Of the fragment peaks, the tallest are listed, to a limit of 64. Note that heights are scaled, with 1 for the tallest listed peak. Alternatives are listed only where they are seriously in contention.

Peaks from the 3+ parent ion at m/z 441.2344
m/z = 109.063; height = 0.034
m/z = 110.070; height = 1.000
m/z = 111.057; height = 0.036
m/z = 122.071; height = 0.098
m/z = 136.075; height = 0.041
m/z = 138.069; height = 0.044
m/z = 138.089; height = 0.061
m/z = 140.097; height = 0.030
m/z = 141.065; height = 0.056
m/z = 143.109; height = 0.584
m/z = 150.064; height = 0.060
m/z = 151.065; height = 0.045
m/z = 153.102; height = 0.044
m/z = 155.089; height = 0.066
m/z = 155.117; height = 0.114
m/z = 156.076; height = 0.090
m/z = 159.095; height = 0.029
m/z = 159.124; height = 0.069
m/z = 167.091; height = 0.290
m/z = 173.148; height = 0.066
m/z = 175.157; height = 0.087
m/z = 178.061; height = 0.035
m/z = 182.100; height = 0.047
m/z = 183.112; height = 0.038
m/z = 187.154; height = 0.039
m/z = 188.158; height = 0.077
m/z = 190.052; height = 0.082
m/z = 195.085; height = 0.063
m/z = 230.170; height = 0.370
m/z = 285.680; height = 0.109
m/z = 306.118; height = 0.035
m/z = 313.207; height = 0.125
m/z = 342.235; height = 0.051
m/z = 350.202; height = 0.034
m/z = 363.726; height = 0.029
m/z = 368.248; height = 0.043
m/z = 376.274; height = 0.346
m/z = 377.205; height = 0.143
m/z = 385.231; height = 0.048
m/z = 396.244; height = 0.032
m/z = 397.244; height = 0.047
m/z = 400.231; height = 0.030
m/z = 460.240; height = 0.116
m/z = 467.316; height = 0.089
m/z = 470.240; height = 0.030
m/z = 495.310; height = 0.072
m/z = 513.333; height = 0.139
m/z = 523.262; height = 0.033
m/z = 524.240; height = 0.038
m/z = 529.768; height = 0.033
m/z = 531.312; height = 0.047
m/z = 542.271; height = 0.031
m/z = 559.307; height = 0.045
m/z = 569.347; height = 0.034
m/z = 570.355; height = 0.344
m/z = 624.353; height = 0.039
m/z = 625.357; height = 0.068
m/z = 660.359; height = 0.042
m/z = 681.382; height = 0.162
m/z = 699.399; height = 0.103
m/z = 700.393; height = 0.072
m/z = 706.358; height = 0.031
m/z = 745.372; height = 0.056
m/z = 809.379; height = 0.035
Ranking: {"[TMT6plex]-M[Oxidation]M[Oxidation]VEGHK[TMT6plex]": 0.90}
Mods: a TMT 6/10/11-plex tag on the N-terminus, oxidation on M1, oxidation on M2 and a TMT 6/10/11-plex tag on K7 | Elemental formula: C50[13C]8H98N12[15N]2O16S2 | Monoisotopic mass: 1320.6936 Da | Precursor error: -9.2 ppm | Backbone bonds with an ion: 6 of 6 | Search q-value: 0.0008 | Protein: D-isomer specific 2-hydroxyacid dehydrogenase NAD-binding domain-containing protein (HaLaN_00704, A0A699Y7I6) | Precursor neutral mass: 1320.681 Da
Peak annotations:
m/z = 109.063; height = 0.034; id = unknown
m/z = 110.070; height = 1.000; id = imm H
m/z = 111.057; height = 0.036; id = unknown
m/z = 122.071; height = 0.098; id = unknown
m/z = 136.075; height = 0.041; id = unknown
m/z = 138.069; height = 0.044; id = unknown
m/z = 138.089; height = 0.061; id = unknown
m/z = 140.097; height = 0.030; id = unknown
m/z = 141.065; height = 0.056; id = unknown
m/z = 143.109; height = 0.584; id = unknown
m/z = 150.064; height = 0.060; id = unknown
m/z = 151.065; height = 0.045; id = unknown
m/z = 153.102; height = 0.044; id = unknown
m/z = 155.089; height = 0.066; id = unknown
m/z = 155.117; height = 0.114; id = unknown
m/z = 156.076; height = 0.090; id = unknown
m/z = 159.095; height = 0.029; id = unknown
m/z = 159.124; height = 0.069; id = unknown
m/z = 167.091; height = 0.290; id = unknown
m/z = 173.148; height = 0.066; id = unknown
m/z = 175.157; height = 0.087; id = unknown
m/z = 178.061; height = 0.035; id = unknown
m/z = 182.100; height = 0.047; id = unknown
m/z = 183.112; height = 0.038; id = unknown
m/z = 187.154; height = 0.039; id = unknown
m/z = 188.158; height = 0.077; id = unknown
m/z = 190.052; height = 0.082; id = unknown
m/z = 195.085; height = 0.063; id = unknown
m/z = 230.170; height = 0.370; id = cleaved tag
m/z = 285.680; height = 0.109; id = y3++
m/z = 306.118; height = 0.035; id = unknown
m/z = 313.207; height = 0.125; id = unknown
m/z = 342.235; height = 0.051; id = unknown
m/z = 350.202; height = 0.034; id = y4++
m/z = 363.726; height = 0.029; id = unknown
m/z = 368.248; height = 0.043; id = unknown
m/z = 376.274; height = 0.346; id = y1
m/z = 377.205; height = 0.143; id = b1
m/z = 385.231; height = 0.048; id = unknown
m/z = 396.244; height = 0.032; id = unknown
m/z = 397.244; height = 0.047; id = unknown
m/z = 400.231; height = 0.030; id = unknown
m/z = 460.240; height = 0.116; id = b2-CH4SO
m/z = 467.316; height = 0.089; id = unknown
m/z = 470.240; height = 0.030; id = unknown
m/z = 495.310; height = 0.072; id = unknown
m/z = 513.333; height = 0.139; id = y2
m/z = 523.262; height = 0.033; id = unknown
m/z = 524.240; height = 0.038; id = b2
m/z = 529.768; height = 0.033; id = unknown
m/z = 531.312; height = 0.047; id = unknown
m/z = 542.271; height = 0.031; id = unknown
m/z = 559.307; height = 0.045; id = b3-CH4SO
m/z = 569.347; height = 0.034; id = unknown
m/z = 570.355; height = 0.344; id = y3
m/z = 624.353; height = 0.039; id = unknown
m/z = 625.357; height = 0.068; id = unknown
m/z = 660.359; height = 0.042; id = unknown
m/z = 681.382; height = 0.162; id = y4-H2O
m/z = 699.399; height = 0.103; id = y4
m/z = 700.393; height = 0.072; id = unknown
m/z = 706.358; height = 0.031; id = unknown
m/z = 745.372; height = 0.056; id = b5-CH4SO
m/z = 809.379; height = 0.035; id = b5

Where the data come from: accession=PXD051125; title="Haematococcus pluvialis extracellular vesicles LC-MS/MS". Proteolytic enzyme: trypsin.